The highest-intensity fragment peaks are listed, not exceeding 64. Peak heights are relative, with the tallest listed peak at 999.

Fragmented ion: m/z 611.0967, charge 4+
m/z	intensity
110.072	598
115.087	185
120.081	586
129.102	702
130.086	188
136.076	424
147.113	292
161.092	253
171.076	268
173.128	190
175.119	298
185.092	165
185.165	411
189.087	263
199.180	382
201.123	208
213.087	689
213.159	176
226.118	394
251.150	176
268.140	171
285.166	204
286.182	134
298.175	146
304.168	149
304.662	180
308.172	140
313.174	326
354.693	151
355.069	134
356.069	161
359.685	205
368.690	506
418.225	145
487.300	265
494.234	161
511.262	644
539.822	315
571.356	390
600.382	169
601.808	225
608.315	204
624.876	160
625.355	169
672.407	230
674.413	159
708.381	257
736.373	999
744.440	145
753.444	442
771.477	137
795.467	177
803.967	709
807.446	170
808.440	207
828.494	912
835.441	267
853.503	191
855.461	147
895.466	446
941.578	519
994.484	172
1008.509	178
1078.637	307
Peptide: QRPEPQVTGTVGLHLGVTPSVIR, 0.99
Precursor mass error: +1.1 ppm | Explained intensity: 62% | Protein's organism: Homo sapiens | Residues the ladder does not order: Q1-R2, P3-E4, G9-T10, G12-L13, P19-I22
Fragment assignments:
immonium H: 110.072
int(VT-CO): 173.128
y1: 175.119
int(PS): 185.092
int(VI-CO): 185.165
int(VT): 201.123
int(VI): 213.159
int(PQ): 226.118
int(LH): 251.150
b2-NH3: 268.140
b2: 285.166
y5 2+: 286.182
int(VTP): 298.175
b5 2+: 304.662
int(GLH): 308.172
b6-H2O 2+: 359.685
b6 2+: 368.690
b7 2+: 418.225
b4-NH3: 494.234
b4: 511.262
y10 2+: 539.822
y5: 571.356
b5: 608.315
y12 2+: 624.876
y6: 672.407
y13 2+: 674.413
a6: 708.381
b6: 736.373
y15-H2O 2+: 744.440
y15 2+: 753.444
y7: 771.477
y16 2+: 803.967
b15 2+: 807.446
y8: 828.494
b7: 835.441
y17 2+: 853.503
y9: 941.578
y10: 1078.637

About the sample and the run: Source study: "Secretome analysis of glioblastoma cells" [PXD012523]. Organism: Homo sapiens. Proteins were proteolysed with trypsin. Instrument: Q Exactive, HCD.